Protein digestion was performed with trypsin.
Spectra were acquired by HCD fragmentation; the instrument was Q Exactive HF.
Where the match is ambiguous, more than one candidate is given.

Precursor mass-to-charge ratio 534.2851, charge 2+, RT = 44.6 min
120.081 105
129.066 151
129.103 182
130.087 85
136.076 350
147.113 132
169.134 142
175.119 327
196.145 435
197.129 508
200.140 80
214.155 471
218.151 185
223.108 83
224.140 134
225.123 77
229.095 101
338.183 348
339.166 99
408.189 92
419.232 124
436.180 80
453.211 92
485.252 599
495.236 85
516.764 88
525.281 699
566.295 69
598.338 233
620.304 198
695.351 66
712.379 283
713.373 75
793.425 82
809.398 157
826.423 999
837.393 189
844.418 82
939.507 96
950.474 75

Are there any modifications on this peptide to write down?
Negative.

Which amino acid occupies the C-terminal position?
Arginine, i.e. R.

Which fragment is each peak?
y1 at 175.12; y2 at 338.18; y3 at 485.25; y4 at 598.34; y5 at 712.38; y6 at 826.42; y7 at 939.51; y5-NH3 at 695.35; y6-NH3 at 809.40; b2-H2O at 224.14; b2-NH3 at 225.12; b3-NH3 at 339.17; b4-NH3 at 453.21; b5-NH3 at 566.30; a2 at 214.16; precursor-H2O^2 at 525.28; internal-NN at 229.10; immonium F at 120.08; immonium Y at 136.08

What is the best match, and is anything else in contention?
* QINNIFYR 99%

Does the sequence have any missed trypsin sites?
No missed cleavages.